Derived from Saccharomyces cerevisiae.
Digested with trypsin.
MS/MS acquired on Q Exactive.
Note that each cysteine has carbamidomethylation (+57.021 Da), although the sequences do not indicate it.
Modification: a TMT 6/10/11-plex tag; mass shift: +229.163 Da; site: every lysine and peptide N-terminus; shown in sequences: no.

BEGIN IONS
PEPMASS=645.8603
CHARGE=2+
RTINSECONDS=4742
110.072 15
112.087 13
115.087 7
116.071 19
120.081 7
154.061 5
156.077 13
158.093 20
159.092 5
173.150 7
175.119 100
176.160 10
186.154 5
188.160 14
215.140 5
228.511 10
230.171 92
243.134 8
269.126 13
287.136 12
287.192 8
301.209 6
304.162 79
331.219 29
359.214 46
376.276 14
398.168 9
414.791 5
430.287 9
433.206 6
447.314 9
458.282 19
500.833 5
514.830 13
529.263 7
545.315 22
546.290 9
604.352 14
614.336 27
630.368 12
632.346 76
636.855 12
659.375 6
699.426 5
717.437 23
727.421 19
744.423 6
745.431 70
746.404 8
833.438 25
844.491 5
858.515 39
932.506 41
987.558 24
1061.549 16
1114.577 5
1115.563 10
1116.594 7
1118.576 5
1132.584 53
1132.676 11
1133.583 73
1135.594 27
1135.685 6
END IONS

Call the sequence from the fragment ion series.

The neutral mass calculated from the precursor m/z 645.8603 and charge 2+ is 1289.706 Da.

y series, C-terminal residue first, counted from water plus a proton (19.018):
y1 175.119: +156.101 = R
y2 304.162: +129.043 = E
y3 433.206: +129.044 = E
y4 546.290: +113.084 = L/I
y5 659.375: +113.085 = L/I
y6 746.404: +87.029 = S
y7 833.438: +87.034 = S
y8 932.506: +99.068 = V
Gap from the last y ion to MH+: 358.21 = E with the terminal +229.16

The b ladder begins at 1.007 (a proton) and is read from the N-terminus:
b1 359.214: +358.207 = E with the terminal +229.16
b2 458.282: +99.068 = V
b3 545.315: +87.033 = S
b4 632.346: +87.031 = S
b5 745.431: +113.085 = L/I
b6 858.515: +113.084 = L/I
b7 987.558: +129.043 = E
b8 1116.594: +129.036 = E
Between the last b ion and the whole peptide (MH+ - H2O): 156.11 = R

Match = EVSSILEER, mass (calc.) = 1289.703 Da. The steps do not tell L from I, so the letters chosen there are not shown by the ladders.

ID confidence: 0.99
Matched peaks: y1 +R at 175.119 | y2 +E at 304.162 | y3 +E at 433.206 | y4 +L at 546.290 | y5 +I at 659.375 | y6 +S at 746.404 | y7 +S at 833.438 | y8 +V at 932.506 | b1 +E at 359.214 | b2 +V at 458.282 | b3 +S at 545.315 | b4 +S at 632.346 | b5 +I at 745.431 | b6 +L at 858.515 | b7 +E at 987.558 | b8 +E at 1116.594 | y1-NH3 at 158.093 | y2-NH3 at 287.136 | y4-NH3 at 529.263 | b4-H2O at 614.336 | b5-H2O at 727.421 | a1 at 331.219 | a2 at 430.287 | a4 at 604.352 | a5 at 717.437 | precursor-H2O 2+ at 636.855 | int. LE-CO at 215.140 | int. LE at 243.134 | immonium R-NH3 at 112.087 | tag ion at 230.171